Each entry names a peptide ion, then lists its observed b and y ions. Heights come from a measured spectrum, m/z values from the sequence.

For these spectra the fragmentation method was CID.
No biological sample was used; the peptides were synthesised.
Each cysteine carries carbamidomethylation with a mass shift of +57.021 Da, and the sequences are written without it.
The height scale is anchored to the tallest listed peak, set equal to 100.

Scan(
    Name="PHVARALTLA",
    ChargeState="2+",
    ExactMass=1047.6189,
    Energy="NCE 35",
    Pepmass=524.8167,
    peaks=[(203.139, 4.0, "y2"), (235.119, 43.0, "b2"), (304.187, 3.0, "y3"), (316.685, 2.0, "b6^2+"), (334.187, 9.0, "b3"), (373.227, 10.0, "b7^2+"), (407.761, 2.0, "y8^2+"), (417.271, 4.0, "y4"), (423.751, 33.0, "b8^2+"), (476.290, 33.0, "y9^2+"), (480.293, 100.0, "b9^2+"), (488.308, 6.0, "y5"), (561.326, 4.0, "b5"), (632.363, 4.0, "b6"), (644.409, 7.0, "y6"), (715.446, 25.0, "y7"), (745.447, 21.0, "b7"), (814.515, 66.0, "y8"), (846.494, 10.0, "b8"), (951.573, 1.0, "y9"), (959.578, 1.0, "b9")]
)

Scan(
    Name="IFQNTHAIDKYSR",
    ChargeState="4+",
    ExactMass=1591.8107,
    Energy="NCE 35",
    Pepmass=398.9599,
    peaks=[(213.111, 1.0, "y3^2+"), (261.160, 7.0, "b2"), (262.151, 3.0, "y2"), (277.158, 3.0, "y4^2+"), (364.193, 1.0, "y9^3+"), (371.188, 3.0, "b6^2+"), (389.218, 3.0, "b3"), (390.208, 2.0, "b10^3+"), (391.214, 4.0, "y6^2+"), (425.214, 2.0, "y3"), (426.732, 3.0, "y7^2+"), (444.893, 40.0, "y11^3+"), (493.916, 100.0, "y12^3+"), (545.786, 2.0, "y9^2+"), (602.807, 7.0, "y10^2+"), (604.309, 1.0, "b5")]
)

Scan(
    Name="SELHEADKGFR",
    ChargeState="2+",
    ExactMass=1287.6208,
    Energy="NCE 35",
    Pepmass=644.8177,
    peaks=[(217.082, 5.0, "b2"), (322.187, 3.3, "y2"), (334.156, 1.7, "b6^2+"), (347.188, 6.7, "y6^2+"), (379.209, 11.7, "y3"), (391.669, 3.3, "b7^2+"), (411.709, 3.3, "y7^2+"), (467.225, 18.3, "b4"), (480.238, 65.0, "y8^2+"), (507.304, 100.0, "y4"), (536.780, 50.0, "y9^2+"), (557.762, 3.3, "b10^2+"), (596.267, 36.7, "b5"), (601.302, 15.0, "y10^2+"), (622.331, 45.0, "y5"), (667.305, 8.3, "b6"), (693.368, 45.0, "y6"), (782.332, 70.0, "b7"), (822.410, 55.0, "y7"), (910.427, 6.7, "b8"), (959.469, 48.3, "y8"), (967.448, 1.7, "b9"), (1072.553, 1.7, "y9"), (1114.516, 6.7, "b10")]
)